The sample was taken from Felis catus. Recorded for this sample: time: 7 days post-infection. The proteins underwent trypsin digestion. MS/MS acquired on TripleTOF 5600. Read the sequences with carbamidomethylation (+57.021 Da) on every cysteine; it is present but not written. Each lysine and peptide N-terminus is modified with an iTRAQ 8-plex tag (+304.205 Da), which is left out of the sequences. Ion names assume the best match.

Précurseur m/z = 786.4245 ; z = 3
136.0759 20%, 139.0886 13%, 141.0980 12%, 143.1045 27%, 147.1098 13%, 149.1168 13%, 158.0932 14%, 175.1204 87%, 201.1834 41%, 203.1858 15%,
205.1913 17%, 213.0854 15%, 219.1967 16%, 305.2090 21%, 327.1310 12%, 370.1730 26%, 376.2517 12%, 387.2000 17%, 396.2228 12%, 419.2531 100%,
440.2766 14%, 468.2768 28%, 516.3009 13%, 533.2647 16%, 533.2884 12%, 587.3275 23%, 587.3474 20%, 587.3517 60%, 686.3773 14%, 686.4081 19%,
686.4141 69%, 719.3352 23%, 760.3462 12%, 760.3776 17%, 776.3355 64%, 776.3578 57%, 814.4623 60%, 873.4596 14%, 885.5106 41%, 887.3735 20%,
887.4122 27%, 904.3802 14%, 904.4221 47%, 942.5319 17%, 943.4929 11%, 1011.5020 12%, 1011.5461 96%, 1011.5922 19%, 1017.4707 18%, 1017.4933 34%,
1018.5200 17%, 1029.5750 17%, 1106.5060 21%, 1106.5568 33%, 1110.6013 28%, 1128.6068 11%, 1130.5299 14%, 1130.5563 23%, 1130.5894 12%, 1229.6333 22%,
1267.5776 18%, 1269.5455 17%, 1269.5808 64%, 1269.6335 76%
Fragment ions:
y(1) +R: 175.12
y(4) +ETQ: 533.26
y(6) +GE: 719.34
y(7) +G: 776.36
y(8) +Q: 904.42
y(9) +L: 1017.49
y(10) +L: 1130.59
y(11) +V: 1229.63
b(1) +N: 419.25
b(2) +P: 516.30
b(3) +A: 587.35
b(4) +V: 686.41
b(5) +Q: 814.46
b(6) +A: 885.51
b(7) +G: 942.53
b(8) +S: 1029.58
y(1)-NH3: 158.09
y(3)-NH3: 387.20
y(8)-NH3: 887.37
b(8)-H2O: 1011.55
b(9)-H2O: 1110.60
PAVQ internal: 396.22
Shortlist:
1. NPAVQAGSVVLLQGGEETQR - 0.99
PTMs: only the fixed ones | Elemental formula: C93[13C]7H169N30[15N]O34 | Calculated monoisotopic mass: 2356.2653 Da | Precursor error: -5.8 ppm | Intensity explained: 47% | Backbone bonds with an ion: 16 of 19 | Protein: Xaa-Pro dipeptidase (PEPD, A0ABI7X4S9) | Protein positions: 89-108 | Species: Felis catus | Order not fixed by the main ion series: G15-E16, E17-Q19